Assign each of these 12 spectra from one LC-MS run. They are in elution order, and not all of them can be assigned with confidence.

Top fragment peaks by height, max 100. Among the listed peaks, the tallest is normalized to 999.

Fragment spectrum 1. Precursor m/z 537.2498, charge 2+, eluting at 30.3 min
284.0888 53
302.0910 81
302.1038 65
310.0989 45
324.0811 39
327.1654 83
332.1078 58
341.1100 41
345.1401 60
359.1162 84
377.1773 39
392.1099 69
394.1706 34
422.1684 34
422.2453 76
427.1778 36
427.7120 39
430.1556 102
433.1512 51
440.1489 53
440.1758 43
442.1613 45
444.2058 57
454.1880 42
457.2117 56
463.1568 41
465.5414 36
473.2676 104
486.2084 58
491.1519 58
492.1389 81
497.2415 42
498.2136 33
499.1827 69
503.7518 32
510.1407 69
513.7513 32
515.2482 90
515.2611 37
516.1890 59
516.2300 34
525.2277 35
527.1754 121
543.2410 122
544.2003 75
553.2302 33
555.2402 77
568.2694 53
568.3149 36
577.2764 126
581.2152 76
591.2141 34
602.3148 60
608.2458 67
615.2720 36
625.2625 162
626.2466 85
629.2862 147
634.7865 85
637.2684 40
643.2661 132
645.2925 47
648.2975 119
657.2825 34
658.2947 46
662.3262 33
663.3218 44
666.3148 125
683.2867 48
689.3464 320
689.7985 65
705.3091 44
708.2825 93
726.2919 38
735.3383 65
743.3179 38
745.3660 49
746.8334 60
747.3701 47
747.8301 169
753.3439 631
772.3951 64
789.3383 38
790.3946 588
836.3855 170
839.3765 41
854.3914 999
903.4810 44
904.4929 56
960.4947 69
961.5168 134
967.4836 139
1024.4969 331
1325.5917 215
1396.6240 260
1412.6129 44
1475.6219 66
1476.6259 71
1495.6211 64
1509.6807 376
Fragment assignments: none made
Proposed peptide: unknown

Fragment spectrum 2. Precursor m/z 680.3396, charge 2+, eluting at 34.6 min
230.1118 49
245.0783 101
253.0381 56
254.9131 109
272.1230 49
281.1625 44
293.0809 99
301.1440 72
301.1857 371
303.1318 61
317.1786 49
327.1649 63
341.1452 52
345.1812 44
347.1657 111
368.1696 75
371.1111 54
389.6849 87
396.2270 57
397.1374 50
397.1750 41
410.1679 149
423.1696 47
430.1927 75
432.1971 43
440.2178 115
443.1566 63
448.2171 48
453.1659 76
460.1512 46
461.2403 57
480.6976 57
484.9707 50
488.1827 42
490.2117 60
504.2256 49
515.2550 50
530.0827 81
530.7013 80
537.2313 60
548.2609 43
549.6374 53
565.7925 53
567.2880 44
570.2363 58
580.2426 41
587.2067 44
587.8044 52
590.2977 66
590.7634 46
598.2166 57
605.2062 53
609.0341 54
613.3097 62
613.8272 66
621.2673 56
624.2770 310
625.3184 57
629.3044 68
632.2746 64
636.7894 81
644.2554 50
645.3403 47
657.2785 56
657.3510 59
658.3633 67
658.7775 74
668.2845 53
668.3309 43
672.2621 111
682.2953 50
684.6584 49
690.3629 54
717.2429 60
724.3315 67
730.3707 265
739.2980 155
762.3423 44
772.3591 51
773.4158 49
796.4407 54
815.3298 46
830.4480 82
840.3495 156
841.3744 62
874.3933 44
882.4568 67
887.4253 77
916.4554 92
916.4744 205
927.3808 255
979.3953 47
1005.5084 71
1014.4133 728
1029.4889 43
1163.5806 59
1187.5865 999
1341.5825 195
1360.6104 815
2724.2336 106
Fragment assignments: y3 at 301.1857, y7 at 730.3707, y9 at 916.4744, y12 at 1187.5865
Proposed peptide: TAPSSSVVSNEPGK
Estimated probability: 60%
Likely interfering peptide: GSSLSSTDYNGDR, charge 2, m/z 679.79; its peaks: y3 at 347.1657, y5 at 624.2770, y6 at 739.2980, y7 at 840.3495, y8 at 927.3808, y9 at 1014.4133

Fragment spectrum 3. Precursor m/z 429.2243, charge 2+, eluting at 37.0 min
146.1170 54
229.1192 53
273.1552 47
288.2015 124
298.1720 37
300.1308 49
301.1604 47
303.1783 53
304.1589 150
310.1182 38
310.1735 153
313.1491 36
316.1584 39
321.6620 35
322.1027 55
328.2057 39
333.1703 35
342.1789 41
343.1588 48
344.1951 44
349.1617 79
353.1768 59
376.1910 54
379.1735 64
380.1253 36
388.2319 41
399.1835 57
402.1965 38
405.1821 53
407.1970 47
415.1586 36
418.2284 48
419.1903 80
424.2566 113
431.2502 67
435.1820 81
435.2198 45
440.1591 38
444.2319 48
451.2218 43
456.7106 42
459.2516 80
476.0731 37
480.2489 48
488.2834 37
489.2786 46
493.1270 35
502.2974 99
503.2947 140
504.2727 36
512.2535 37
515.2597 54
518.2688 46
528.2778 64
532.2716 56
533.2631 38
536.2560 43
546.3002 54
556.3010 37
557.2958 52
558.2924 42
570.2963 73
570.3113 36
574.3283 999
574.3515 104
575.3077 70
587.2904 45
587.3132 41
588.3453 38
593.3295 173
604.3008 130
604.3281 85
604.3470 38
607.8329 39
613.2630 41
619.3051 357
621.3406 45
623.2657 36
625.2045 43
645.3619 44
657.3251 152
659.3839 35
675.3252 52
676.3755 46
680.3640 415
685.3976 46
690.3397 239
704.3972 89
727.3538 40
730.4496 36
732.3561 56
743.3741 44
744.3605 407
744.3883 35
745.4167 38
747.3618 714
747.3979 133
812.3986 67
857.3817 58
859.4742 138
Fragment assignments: y2 at 310.1735, y4 at 570.2963, y5-CH4SO at 593.3295, y5 at 657.3251, y6-CH4SO at 680.3640, y6 at 744.3605
Proposed peptide: LSSM[Oxidation]IYK
Estimated probability: 60%

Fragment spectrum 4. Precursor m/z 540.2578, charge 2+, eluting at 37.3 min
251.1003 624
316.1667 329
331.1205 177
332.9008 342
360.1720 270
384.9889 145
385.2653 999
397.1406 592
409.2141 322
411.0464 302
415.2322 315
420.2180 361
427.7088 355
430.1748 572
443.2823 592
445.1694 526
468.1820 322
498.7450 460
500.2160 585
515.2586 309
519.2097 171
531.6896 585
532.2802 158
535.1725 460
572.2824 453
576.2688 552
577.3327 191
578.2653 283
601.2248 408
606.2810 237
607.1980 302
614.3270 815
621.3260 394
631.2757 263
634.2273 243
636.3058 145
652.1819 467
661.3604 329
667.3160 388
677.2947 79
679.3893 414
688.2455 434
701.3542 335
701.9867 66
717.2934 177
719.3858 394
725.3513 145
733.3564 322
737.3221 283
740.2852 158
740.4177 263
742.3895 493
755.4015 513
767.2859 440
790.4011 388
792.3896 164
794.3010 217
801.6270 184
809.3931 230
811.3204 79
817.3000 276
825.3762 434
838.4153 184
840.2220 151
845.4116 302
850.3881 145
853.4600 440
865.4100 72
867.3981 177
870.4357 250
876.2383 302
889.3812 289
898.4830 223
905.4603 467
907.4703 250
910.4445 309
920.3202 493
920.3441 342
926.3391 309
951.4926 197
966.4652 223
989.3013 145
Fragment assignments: y5 at 614.3270, y6-NH3 at 725.3513, y6 at 742.3895, y7 at 905.4603
Proposed peptide: SSYQNDPLR
Estimated probability: 65%

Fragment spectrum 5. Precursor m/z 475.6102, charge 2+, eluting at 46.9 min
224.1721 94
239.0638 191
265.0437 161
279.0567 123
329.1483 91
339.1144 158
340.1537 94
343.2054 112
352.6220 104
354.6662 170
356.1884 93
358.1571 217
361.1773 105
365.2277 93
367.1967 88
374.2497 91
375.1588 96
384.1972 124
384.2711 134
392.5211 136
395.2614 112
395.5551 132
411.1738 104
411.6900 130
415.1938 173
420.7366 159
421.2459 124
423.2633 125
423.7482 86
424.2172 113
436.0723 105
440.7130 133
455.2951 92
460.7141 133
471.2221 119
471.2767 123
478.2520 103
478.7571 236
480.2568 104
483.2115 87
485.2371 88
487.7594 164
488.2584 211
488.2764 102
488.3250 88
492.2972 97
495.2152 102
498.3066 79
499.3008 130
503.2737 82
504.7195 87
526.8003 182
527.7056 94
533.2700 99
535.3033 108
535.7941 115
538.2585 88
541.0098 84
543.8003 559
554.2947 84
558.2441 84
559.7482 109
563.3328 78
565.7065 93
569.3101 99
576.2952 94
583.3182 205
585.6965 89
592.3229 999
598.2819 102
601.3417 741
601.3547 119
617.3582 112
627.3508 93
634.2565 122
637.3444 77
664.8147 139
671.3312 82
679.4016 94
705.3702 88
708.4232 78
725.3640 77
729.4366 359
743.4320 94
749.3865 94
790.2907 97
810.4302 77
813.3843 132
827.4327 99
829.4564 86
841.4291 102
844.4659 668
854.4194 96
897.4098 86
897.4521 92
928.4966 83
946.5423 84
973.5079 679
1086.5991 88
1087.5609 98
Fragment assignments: none made
Proposed peptide: unidentified

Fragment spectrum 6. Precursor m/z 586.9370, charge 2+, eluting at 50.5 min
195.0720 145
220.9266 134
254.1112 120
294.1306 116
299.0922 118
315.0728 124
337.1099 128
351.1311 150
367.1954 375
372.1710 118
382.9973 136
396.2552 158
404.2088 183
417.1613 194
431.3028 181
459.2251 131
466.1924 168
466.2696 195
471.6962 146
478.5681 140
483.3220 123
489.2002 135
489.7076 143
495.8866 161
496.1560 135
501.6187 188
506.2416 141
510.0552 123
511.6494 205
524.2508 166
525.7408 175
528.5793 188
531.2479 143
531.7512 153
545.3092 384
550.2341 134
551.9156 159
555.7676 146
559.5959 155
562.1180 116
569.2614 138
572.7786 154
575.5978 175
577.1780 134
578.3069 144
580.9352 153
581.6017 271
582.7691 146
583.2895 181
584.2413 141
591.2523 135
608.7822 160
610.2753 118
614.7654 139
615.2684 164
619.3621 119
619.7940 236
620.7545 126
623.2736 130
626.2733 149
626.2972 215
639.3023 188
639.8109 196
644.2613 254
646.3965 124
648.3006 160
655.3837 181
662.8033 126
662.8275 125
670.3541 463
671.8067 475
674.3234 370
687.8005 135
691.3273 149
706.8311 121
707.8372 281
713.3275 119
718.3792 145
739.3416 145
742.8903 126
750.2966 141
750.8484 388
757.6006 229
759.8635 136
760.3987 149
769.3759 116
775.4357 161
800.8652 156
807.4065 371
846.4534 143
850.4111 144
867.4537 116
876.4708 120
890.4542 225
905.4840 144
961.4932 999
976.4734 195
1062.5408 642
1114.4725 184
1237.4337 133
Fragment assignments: none made
Proposed peptide: not identified

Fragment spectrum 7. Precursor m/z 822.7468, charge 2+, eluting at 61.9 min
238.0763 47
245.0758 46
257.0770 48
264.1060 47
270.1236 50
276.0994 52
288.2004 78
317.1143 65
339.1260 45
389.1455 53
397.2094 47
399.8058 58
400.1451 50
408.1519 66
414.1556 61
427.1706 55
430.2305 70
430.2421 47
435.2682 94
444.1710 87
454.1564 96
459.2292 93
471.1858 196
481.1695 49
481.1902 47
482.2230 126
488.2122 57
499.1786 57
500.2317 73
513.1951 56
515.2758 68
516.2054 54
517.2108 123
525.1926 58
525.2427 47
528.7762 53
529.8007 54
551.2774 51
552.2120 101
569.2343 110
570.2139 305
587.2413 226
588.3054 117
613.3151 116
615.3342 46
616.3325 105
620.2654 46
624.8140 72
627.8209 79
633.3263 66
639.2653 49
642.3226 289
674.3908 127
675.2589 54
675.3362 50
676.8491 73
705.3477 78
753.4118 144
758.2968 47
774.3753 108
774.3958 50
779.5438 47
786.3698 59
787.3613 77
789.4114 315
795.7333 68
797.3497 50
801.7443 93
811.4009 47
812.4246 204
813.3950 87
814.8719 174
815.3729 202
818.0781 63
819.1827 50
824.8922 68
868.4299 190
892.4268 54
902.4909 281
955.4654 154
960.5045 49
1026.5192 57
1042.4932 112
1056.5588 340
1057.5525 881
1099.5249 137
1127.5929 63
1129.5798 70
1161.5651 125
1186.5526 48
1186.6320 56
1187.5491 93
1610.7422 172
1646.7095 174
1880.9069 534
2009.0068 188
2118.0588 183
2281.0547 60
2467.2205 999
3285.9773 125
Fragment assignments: none made
Proposed peptide: no reliable match

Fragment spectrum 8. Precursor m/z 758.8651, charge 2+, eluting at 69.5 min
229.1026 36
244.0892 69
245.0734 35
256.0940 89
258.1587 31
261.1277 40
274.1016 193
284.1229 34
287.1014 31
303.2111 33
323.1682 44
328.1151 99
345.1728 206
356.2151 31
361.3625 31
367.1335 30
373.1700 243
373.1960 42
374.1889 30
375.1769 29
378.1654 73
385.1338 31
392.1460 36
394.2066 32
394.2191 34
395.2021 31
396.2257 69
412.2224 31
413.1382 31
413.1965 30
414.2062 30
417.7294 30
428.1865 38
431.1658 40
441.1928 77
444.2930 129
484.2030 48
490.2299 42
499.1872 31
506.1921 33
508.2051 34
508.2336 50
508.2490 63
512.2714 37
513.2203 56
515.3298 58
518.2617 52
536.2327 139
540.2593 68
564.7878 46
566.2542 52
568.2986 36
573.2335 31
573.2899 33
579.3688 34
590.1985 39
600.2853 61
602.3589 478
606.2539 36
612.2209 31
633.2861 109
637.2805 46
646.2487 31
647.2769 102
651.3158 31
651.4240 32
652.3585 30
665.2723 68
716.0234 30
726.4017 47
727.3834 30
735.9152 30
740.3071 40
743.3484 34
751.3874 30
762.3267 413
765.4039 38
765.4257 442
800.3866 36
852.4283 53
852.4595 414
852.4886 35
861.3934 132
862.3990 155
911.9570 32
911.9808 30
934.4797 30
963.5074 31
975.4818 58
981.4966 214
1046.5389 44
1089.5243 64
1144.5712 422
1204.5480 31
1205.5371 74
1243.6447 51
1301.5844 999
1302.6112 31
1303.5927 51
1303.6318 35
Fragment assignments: b3-H2O at 256.0940, b3 at 274.1016, b4 at 373.1700, internal DVY at 378.1654, y8-H2O++ at 417.7294, y4 at 444.2930, y5 at 515.3298, b5 at 536.2327, y6 at 602.3589, a6 at 637.2805, b6-H2O at 647.2769, b6 at 665.2723, y7 at 765.4257, y8 at 852.4595, y9 at 981.4966, y10 at 1144.5712, y11 at 1243.6447
Proposed peptide: ASDVYESYSALVGR
Estimated probability: 90%
Mods: none
Calculated mass: 1515.7205 Da
Likely interfering peptide: TIPDDLVEDEVDR, charge 2, m/z 758.36; its peaks: y5 at 633.2861, y6 at 762.3267, y7 at 861.3934, y11 at 1301.5844

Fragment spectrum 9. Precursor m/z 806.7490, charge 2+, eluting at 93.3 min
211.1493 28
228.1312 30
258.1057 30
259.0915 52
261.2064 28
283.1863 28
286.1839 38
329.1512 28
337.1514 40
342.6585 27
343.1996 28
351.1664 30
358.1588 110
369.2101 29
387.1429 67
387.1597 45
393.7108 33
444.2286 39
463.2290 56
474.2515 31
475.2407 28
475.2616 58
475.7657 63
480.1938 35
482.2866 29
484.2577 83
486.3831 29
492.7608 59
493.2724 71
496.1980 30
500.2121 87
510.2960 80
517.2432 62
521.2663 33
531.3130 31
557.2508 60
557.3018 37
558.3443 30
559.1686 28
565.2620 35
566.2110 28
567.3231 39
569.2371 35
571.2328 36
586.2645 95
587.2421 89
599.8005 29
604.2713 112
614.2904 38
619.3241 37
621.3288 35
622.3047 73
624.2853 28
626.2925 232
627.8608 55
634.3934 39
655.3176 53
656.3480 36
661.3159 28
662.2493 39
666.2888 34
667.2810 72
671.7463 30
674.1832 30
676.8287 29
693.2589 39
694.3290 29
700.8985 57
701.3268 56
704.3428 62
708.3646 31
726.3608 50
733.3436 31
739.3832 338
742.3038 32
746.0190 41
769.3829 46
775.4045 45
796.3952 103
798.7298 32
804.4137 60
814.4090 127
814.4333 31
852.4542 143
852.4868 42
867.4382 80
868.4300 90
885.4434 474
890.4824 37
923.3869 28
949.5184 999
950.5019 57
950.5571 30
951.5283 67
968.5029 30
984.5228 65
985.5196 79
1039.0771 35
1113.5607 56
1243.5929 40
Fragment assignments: none made
Proposed peptide: no reliable match
Some peaks fit a peptide that may have been co-isolated: QPQYSPLAVEEQVPLIYC[Carbamidomethyl]GVK, charge 3, m/z 806.75; its peaks: b4 at 517.2432, b5 at 604.2713, y5 at 626.2925, b6 at 701.3268, y6 at 739.3832, b7 at 814.4090, b8 at 885.4434, y8 at 949.5184, b10 at 1113.5607

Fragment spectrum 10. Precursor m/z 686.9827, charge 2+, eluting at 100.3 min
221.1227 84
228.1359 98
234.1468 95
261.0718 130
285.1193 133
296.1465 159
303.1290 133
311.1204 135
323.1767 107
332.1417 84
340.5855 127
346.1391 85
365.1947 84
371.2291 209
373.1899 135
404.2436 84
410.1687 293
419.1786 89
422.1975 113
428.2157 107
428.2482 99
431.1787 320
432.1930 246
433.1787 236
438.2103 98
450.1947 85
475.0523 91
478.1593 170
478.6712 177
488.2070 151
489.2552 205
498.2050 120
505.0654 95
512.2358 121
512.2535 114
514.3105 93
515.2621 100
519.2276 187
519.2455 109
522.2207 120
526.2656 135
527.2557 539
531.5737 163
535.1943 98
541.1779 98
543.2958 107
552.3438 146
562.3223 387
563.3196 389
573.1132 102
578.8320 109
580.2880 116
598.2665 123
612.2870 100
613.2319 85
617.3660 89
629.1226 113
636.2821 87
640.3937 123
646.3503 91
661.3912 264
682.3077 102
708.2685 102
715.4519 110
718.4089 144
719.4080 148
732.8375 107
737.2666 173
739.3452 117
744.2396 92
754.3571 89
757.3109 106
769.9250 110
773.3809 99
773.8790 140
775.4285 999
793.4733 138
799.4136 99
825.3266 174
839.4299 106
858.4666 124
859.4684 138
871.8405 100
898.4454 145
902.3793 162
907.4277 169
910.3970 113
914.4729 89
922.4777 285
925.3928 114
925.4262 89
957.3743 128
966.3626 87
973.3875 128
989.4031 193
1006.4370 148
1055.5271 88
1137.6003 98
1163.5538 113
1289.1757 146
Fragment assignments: none made
Proposed peptide: unknown

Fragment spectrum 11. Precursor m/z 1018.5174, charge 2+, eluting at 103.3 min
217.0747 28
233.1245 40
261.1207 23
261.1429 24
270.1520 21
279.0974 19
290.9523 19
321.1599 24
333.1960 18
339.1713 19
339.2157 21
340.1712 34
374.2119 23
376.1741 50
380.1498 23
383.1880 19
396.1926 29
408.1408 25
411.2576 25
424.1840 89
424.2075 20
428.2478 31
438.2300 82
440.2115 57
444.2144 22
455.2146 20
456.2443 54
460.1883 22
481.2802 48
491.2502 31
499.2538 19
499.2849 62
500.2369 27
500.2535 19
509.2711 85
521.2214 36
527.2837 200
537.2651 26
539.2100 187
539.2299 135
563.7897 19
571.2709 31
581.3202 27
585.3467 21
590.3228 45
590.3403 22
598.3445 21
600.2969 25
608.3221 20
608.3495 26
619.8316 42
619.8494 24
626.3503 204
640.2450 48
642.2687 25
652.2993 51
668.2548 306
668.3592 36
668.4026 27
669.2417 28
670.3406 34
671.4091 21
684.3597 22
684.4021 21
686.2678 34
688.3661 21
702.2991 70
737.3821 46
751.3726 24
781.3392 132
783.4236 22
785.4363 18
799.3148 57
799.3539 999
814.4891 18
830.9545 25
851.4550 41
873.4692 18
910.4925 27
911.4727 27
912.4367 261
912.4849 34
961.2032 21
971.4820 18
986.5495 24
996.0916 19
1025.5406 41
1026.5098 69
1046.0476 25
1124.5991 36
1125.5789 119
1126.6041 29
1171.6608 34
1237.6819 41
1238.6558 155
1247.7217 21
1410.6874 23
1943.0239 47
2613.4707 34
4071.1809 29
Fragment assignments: none made
Proposed peptide: none found

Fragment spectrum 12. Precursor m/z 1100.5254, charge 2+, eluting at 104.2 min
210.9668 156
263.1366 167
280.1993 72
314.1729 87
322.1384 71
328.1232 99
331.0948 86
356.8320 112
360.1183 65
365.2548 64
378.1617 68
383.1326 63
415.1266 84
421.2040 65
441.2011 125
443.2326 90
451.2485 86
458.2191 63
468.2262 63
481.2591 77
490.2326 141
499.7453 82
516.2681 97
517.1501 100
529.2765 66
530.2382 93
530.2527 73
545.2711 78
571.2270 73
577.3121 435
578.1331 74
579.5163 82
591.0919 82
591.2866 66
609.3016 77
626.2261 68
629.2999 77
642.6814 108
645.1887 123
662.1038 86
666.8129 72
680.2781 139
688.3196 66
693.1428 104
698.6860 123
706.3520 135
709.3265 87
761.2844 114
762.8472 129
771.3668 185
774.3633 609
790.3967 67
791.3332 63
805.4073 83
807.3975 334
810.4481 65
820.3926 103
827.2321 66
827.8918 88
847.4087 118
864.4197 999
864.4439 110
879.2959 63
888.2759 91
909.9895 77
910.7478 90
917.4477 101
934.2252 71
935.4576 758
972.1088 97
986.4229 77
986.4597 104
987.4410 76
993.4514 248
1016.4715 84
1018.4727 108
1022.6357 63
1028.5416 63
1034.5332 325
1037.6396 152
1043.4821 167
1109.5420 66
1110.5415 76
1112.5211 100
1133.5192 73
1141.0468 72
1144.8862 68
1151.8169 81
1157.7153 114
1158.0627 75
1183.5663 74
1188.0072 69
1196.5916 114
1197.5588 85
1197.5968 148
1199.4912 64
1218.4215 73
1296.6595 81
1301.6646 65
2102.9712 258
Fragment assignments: none made
Proposed peptide: not identified

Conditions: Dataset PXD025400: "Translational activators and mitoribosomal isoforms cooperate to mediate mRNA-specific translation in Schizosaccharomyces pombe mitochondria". Origin (species): Schizosaccharomyces pombe 927. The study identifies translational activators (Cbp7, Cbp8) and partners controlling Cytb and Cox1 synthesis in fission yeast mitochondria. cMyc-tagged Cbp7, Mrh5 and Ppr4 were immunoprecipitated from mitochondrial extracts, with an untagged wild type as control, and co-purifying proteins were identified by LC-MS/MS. Anti-cMyc immunoprecipitation from mitochondria (Mg2+), short SDS-PAGE migration, Coomassie staining, in-gel trypsin digestion; nanoElute C18 Aurora column 100 min gradient, timsTOF Pro PASEF DDA, m/z 100-1700. The sample: material: mitochondria; extract: anti-cMyc immunoprecipitate. The peptides come from proteins digested with trypsin. The data come from timsTOF Pro.